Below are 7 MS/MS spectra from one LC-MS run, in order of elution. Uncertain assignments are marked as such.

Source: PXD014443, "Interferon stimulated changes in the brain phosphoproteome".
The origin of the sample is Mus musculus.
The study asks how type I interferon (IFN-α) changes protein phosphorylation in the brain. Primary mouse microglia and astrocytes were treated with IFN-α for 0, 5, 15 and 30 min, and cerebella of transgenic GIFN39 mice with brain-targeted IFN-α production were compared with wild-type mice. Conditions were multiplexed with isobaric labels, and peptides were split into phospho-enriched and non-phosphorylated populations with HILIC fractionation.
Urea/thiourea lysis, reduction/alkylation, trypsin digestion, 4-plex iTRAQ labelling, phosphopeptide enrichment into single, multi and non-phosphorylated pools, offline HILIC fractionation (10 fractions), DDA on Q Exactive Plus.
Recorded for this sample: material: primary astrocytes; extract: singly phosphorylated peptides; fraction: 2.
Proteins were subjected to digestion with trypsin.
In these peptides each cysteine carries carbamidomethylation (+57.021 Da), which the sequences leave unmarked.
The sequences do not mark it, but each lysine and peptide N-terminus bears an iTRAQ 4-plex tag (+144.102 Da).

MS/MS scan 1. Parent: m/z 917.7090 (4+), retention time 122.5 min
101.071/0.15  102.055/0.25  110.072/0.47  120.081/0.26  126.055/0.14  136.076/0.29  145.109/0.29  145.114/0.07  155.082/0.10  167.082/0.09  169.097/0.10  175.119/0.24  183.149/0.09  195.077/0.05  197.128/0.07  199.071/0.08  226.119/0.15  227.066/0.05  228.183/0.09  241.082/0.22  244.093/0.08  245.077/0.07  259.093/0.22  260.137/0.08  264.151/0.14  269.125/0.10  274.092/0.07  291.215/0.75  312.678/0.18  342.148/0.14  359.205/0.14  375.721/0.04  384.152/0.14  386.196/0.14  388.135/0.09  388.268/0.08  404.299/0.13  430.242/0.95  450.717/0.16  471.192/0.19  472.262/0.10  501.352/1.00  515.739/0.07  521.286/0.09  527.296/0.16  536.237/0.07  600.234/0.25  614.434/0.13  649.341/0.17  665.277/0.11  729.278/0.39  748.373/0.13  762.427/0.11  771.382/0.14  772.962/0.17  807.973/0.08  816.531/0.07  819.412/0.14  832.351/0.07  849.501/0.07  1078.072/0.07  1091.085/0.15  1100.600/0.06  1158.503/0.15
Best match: DVAPPM(+15.99)EEEIVPGNDTTS(+79.97)PKETETTLPIK via the M+1 peak, 0.65 or DVAPPM(+15.99)EEEIVPGNDT(+79.97)TSPKETETTLPIK via the M+1 peak, 0.10 or DVAPPM(+15.99)EEEIVPGNDTT(+79.97)SPKETETTLPIK via the M+1 peak, 0.10
Explained peaks (top candidate): 102.055 -> immonium E, 145.109 -> whole tag, 260.137 -> b(1), 269.125 -> PGN internal, 291.215 -> y(1), 342.148 -> PPM(+15.99) internal, 359.205 -> b(2), 384.152 -> PGND internal, 388.135 -> EEE internal, 404.299 -> y(2), 430.242 -> b(3), 471.192 -> PPM(+15.99)E internal, 501.352 -> y(3), 527.296 -> b(4), 600.234 -> PPM(+15.99)EE internal, 614.434 -> y(4), 729.278 -> PPM(+15.99)EEE internal, 771.382 -> b(6), 772.962 -> y(11)^2, 816.531 -> y(6), 1158.503 -> b(9)

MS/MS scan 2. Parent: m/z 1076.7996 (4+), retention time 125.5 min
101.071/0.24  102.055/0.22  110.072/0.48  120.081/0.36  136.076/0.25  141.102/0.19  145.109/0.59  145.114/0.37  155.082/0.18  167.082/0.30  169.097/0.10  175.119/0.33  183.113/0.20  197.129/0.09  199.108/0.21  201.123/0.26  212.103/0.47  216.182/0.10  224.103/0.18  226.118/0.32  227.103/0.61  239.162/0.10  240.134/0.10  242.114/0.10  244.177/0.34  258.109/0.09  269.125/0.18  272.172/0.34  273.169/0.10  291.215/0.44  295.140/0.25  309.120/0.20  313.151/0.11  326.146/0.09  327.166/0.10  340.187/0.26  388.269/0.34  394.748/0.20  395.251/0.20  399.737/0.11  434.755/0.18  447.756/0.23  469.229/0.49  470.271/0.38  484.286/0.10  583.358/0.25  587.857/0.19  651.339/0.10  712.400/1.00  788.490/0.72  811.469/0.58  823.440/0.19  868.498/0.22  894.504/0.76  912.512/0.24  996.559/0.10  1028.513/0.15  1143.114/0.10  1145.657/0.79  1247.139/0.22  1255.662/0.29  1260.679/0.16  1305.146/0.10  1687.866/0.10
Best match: VPEIEVTVEGPNNS(+79.97)SPQTSAVRTPTQTN(+0.98)GSNVPFKPR, 0.65 or VPEIEVTVEGPNNSS(+79.97)PQTSAVRTPTQTNGSNVPFKPR via the M+1 peak, 0.10
Explained peaks (top candidate): 101.071 -> immonium Q, 102.055 -> immonium E, 120.081 -> immonium F, 145.109 -> whole tag, 155.082 -> GP internal, 175.119 -> y(1), 183.113 -> VT-H2O internal, 197.129 -> VP internal, 199.108 -> TP internal, 201.123 -> VT internal, 212.103 -> PN internal, 216.182 -> a(1), 226.118 -> PQ internal, 227.103 -> PE internal, 244.177 -> b(1), 269.125 -> GPN internal, 272.172 -> y(2), 295.140 -> SPQ-H2O internal, 313.151 -> SPQ internal, 326.146 -> PNN internal, 327.166 -> PQT internal, 340.187 -> PEI internal, 394.748 -> y(5)^2, 469.229 -> PEIE internal, 470.271 -> b(3), 583.358 -> b(4), 712.400 -> b(5), 788.490 -> y(5), 811.469 -> b(6), 894.504 -> b(7)-H2O, 912.512 -> b(7), 1143.114 -> y(20)-H2O^2, 1145.657 -> y(9), 1255.662 -> y(22)-H2O^2, 1260.679 -> y(10)

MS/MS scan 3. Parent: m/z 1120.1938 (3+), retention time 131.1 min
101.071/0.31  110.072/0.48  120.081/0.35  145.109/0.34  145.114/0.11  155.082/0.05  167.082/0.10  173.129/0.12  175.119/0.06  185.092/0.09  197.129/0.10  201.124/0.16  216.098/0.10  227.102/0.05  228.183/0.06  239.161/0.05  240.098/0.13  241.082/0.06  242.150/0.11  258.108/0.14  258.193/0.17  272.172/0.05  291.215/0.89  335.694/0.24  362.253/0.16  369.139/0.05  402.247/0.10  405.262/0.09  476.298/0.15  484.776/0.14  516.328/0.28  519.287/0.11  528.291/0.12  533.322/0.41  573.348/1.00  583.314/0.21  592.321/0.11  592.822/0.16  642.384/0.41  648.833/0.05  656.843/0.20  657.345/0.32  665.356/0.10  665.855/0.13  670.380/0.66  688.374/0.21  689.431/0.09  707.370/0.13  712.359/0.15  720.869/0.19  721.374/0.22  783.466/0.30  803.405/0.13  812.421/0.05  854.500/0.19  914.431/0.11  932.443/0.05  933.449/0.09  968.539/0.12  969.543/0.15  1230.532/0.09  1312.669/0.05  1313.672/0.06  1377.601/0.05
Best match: IFAGHIANSQEQLSLQFS(+79.97)NDEDDGPQK via the M+2 peak, 0.90 or IFAGHIANSQEQLSLQ(+0.98)FS(+79.97)NDEDDGPQK via the M+1 peak, 0.05
Explained peaks (top candidate): 101.071 -> immonium Q, 110.072 -> immonium H, 120.081 -> immonium F, 145.109 -> whole tag, 155.082 -> GP internal, 173.129 -> LS-CO internal, 201.124 -> LS internal, 216.098 -> SQ internal, 240.098 -> QE-H2O internal, 242.150 -> QL internal, 258.108 -> QE internal, 258.193 -> b(1), 291.215 -> y(1), 335.694 -> b(5)^2, 402.247 -> y(2)-NH3, 405.262 -> b(2), 476.298 -> b(3), 484.776 -> b(8)^2, 516.328 -> y(3), 519.287 -> b(9)-H2O^2, 528.291 -> b(9)^2, 533.322 -> b(4), 573.348 -> y(4), 583.314 -> b(10)-H2O^2, 592.321 -> b(10)^2, 592.822 -> b(10)^2 M+1, 642.384 -> a(5), 656.843 -> b(11)^2, 657.345 -> b(11)^2 M+1, 670.380 -> b(5), 688.374 -> y(5), 712.359 -> b(12)-NH3^2, 720.869 -> b(12)^2, 721.374 -> b(12)^2 M+1, 783.466 -> b(6), 803.405 -> y(6), 812.421 -> b(14)-NH3^2, 854.500 -> b(7), 914.431 -> y(7)-H2O, 932.443 -> y(7), 933.449 -> y(7) M+1, 968.539 -> b(8), 969.543 -> b(8) M+1, 1230.532 -> y(10)-H3PO4, 1312.669 -> b(11), 1313.672 -> b(11) M+1, 1377.601 -> y(11)-H3PO4

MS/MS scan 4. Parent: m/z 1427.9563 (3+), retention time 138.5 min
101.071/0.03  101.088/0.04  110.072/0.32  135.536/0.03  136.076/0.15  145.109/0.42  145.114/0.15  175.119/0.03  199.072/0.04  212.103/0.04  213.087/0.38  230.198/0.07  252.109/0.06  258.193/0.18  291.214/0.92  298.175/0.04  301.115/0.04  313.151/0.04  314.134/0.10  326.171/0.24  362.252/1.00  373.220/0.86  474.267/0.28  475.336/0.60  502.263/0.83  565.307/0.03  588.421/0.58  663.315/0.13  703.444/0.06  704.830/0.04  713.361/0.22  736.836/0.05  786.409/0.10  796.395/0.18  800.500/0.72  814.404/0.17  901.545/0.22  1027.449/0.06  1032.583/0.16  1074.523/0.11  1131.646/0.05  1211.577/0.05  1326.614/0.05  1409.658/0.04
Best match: IDEPNTPYHNM(+15.99)IGDDEDAYSDS(+79.97)EGNEVMTPDILAK via the M+2 peak, 0.40 or IDEPNTPYHNM(+15.99)IGDDEDAYS(+79.97)DSEGNEVMTPDILAK via the M+2 peak, 0.40 or IDEPNTPYHNM(+15.99)IGDDEDAY(+79.97)SDSEGNEVMTPDILAK via the M+2 peak, 0.15
Explained peaks (top candidate): 110.072 -> immonium H, 136.076 -> immonium Y, 145.109 -> whole tag, 212.103 -> PN internal, 213.087 -> PD internal, 230.198 -> a(1), 252.109 -> HN internal, 258.193 -> b(1), 291.214 -> y(1), 301.115 -> EGN internal, 313.151 -> PNT internal, 314.134 -> TPD internal, 326.171 -> PDI internal, 362.252 -> y(2), 373.220 -> b(2), 474.267 -> a(3), 475.336 -> y(3), 502.263 -> b(3), 588.421 -> y(4), 663.315 -> b(10)^2, 703.444 -> y(5), 713.361 -> b(5), 736.836 -> b(11)^2, 786.409 -> a(6), 796.395 -> b(6)-H2O, 800.500 -> y(6), 814.404 -> b(6), 901.545 -> y(7), 1032.583 -> y(8), 1074.523 -> b(8), 1131.646 -> y(9), 1211.577 -> b(9)

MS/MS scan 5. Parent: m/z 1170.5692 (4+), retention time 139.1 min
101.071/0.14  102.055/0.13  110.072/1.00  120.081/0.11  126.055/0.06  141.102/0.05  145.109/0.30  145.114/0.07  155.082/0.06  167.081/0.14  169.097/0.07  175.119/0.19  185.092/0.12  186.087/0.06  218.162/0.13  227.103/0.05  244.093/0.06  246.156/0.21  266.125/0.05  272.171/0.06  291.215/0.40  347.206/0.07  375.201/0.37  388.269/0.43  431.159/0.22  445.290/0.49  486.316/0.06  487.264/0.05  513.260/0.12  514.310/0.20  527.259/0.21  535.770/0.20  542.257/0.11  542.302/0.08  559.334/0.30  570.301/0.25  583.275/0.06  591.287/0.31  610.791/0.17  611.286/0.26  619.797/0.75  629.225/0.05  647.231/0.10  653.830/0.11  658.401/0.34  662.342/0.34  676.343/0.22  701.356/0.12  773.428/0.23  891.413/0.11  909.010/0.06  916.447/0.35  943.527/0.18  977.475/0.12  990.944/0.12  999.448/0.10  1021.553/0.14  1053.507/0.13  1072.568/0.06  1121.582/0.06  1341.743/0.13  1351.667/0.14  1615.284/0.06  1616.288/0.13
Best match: TEPGTATNHQGLPSMDSEVLEMS(+79.97)PEKSDGIVEGIDVNGPK via the M+1 peak, 0.95
Explained peaks: 101.071 -> immonium Q, 102.055 -> immonium E, 110.072 -> immonium H, 145.109 -> whole tag, 155.082 -> PG internal, 167.081 -> PS-H2O internal, 185.092 -> PS internal, 186.087 -> QG internal, 218.162 -> a(1), 227.103 -> EP internal, 246.156 -> b(1), 266.125 -> HQ internal, 291.215 -> y(1), 347.206 -> a(2), 375.201 -> b(2), 388.269 -> y(2), 431.159 -> PSMD internal, 445.290 -> y(3), 527.259 -> b(9)^2, 542.257 -> PGTATN internal, 542.302 -> y(4)-NH3, 559.334 -> y(4), 591.287 -> b(10)^2, 610.791 -> b(11)-H2O^2, 611.286 -> b(11)-NH3^2, 619.797 -> b(11)^2, 647.231 -> PSMDSE internal, 658.401 -> y(5), 676.343 -> b(12)^2, 701.356 -> b(6), 773.428 -> y(6), 891.413 -> b(16)^2, 916.447 -> b(8), 943.527 -> y(8), 990.944 -> b(18)-NH3^2, 999.448 -> b(18)^2, 1021.553 -> y(17)^2, 1053.507 -> b(9), 1072.568 -> y(9), 1121.582 -> y(19)-H3PO4^2, 1341.743 -> y(12), 1351.667 -> b(12), 1615.284 -> y(28)-H3PO4^2

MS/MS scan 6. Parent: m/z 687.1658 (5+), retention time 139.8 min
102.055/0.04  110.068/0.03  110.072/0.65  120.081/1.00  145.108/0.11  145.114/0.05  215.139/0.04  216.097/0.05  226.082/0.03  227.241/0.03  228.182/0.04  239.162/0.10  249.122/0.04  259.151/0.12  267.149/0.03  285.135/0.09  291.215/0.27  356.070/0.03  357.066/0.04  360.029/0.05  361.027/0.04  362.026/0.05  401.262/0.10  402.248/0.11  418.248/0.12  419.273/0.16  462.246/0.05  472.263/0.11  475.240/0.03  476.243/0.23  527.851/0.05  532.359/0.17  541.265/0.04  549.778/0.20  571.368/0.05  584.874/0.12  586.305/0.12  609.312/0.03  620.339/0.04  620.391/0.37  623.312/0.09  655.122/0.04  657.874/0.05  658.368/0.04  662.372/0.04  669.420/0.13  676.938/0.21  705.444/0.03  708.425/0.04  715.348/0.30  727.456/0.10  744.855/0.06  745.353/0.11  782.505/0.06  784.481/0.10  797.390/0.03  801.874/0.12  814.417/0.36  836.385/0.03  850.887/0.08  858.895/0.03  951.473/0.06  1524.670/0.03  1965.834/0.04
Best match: NVNNEVHFFENNNFNTIANKLHLQK via the M+1 peak, 0.95
Explained peaks: 102.055 -> immonium E, 110.072 -> immonium H, 120.081 -> immonium F, 145.108 -> whole tag, 215.139 -> TI internal, 216.097 -> NT internal, 259.151 -> b(1), 285.135 -> HF internal, 291.215 -> y(1), 401.262 -> y(2)-H2O, 402.248 -> y(2)-NH3, 419.273 -> y(2), 472.263 -> b(3), 476.243 -> b(7)^2, 527.851 -> y(6)^2, 532.359 -> y(3), 541.265 -> b(8)-NH3^2, 549.778 -> b(8)^2, 571.368 -> IANK internal, 584.874 -> y(7)^2, 586.305 -> b(4), 620.391 -> y(8)^2, 623.312 -> b(9)^2, 669.420 -> y(4), 676.938 -> y(9)^2, 715.348 -> b(5), 727.456 -> y(10)^2, 744.855 -> b(11)^2, 745.353 -> b(11)^2 M+1, 782.505 -> y(5), 784.481 -> y(11)^2, 797.390 -> b(6)-NH3, 801.874 -> b(12)^2, 814.417 -> b(6), 858.895 -> b(13)^2, 951.473 -> b(7)

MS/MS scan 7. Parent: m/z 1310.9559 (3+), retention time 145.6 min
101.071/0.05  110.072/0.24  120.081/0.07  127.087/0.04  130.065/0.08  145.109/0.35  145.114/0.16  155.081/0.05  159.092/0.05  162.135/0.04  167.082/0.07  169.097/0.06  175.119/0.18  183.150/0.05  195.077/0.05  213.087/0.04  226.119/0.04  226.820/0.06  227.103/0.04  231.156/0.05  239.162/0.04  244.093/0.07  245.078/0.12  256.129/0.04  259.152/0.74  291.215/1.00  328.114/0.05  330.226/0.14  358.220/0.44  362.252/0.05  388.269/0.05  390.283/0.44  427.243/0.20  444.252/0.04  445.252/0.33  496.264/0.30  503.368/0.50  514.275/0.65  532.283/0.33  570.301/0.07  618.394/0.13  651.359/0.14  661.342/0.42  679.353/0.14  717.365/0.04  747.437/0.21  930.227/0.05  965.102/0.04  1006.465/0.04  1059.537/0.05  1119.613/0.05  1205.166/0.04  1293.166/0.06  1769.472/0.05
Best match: NVSSFPDDAT(+79.97)SPLQENRN(+0.98)NQGTVNWSVEDIVK via the M+1 peak, 0.20 or NVSSFPDDAT(+79.97)SPLQEN(+0.98)RNNQGTVNWSVEDIVK via the M+1 peak, 0.15 or NVSSFPDDAT(+79.97)SPLQENRNN(+0.98)QGTVNWSVEDIVK via the M+1 peak, 0.15 or NVSSFPDDAT(+79.97)SPLQENRNNQGTVN(+0.98)WSVEDIVK via the M+1 peak, 0.15
Explained peaks (top candidate): 101.071 -> immonium Q, 120.081 -> immonium F, 145.109 -> whole tag, 159.092 -> immonium W, 213.087 -> PD internal, 231.156 -> a(1), 244.093 -> EN internal, 245.078 -> ED internal, 259.152 -> b(1), 291.215 -> y(1), 328.114 -> PDD internal, 330.226 -> a(2), 358.220 -> b(2), 390.283 -> y(2), 427.243 -> b(3)-H2O, 445.252 -> b(3), 503.368 -> y(3), 514.275 -> b(4)-H2O, 532.283 -> b(4), 618.394 -> y(4), 651.359 -> a(5), 661.342 -> b(5)-H2O, 679.353 -> b(5), 747.437 -> y(5), 1006.465 -> b(8), 1059.537 -> y(17)^2, 1119.613 -> y(8), 1293.166 -> y(21)^2